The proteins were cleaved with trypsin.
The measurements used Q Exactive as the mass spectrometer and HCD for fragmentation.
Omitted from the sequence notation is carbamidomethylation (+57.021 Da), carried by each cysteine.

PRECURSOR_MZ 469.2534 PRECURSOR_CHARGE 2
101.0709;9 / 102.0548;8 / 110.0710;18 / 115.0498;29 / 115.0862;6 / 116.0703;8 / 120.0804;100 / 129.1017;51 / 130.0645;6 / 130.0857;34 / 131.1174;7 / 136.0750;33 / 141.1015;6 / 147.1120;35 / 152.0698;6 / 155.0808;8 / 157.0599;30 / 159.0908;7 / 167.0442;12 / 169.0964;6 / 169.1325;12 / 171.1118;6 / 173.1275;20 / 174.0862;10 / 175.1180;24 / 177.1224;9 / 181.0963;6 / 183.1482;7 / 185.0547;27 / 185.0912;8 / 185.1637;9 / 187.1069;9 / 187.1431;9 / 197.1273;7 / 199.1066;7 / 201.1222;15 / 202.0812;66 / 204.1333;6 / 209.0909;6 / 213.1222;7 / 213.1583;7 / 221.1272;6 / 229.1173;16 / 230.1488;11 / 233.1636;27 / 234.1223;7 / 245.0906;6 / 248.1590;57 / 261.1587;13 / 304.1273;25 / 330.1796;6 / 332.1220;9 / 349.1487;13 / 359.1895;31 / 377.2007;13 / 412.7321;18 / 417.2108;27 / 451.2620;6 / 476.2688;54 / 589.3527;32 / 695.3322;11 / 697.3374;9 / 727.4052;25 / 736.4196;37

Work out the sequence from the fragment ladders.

Charge 2+ and m/z 469.2534 put the neutral mass of the precursor at 936.492 Da.

y series from the C-terminal end, starting value H2O + H+ (19.018):
y1 147.1120: +128.0942 = K
y2 248.1590: +101.0470 = T
y3 377.2007: +129.0417 = E
y4 476.2688: +99.0681 = V
y5 589.3527: +113.0839 = L/I
y6 736.4196: +147.0669 = F
From the end of the y ladder to the whole peptide (MH+): 201.08 = a gap consistent with N + S

The b series goes from the N-terminus, and its starting value is a proton (1.007):
b2 202.0812: +201.0739 = a gap consistent with N + S
b3 349.1487: +147.0675 = F

Result: [201.0739]FLVETK, incomplete where a mass is shown. L is written for L/I.

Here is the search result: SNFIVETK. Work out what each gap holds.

201.0739 = SN (calculated 201.075)
Peptide mass: 936.492 Da (calculated).

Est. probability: 0.99
Annotation: Imm-E at 102.0548 | Imm-F at 120.0804 | y1-H2O at 129.1017 | y1-NH3 at 130.0857 | y1 at 147.1120 | a2 at 174.0862 | b2-NH3 at 185.0547 | internal IV-CO at 185.1637 | internal VE-CO at 201.1222 | b2 at 202.0812 | internal IV at 213.1583 | internal VE at 229.1173 | y2-H2O at 230.1488 | internal FI-CO at 233.1636 | y2 at 248.1590 | internal FI at 261.1587 | b3-NH3 at 332.1220 | b3 at 349.1487 | y3-H2O at 359.1895 | y3 at 377.2007 | y4 at 476.2688 | y5 at 589.3527 | y6 at 736.4196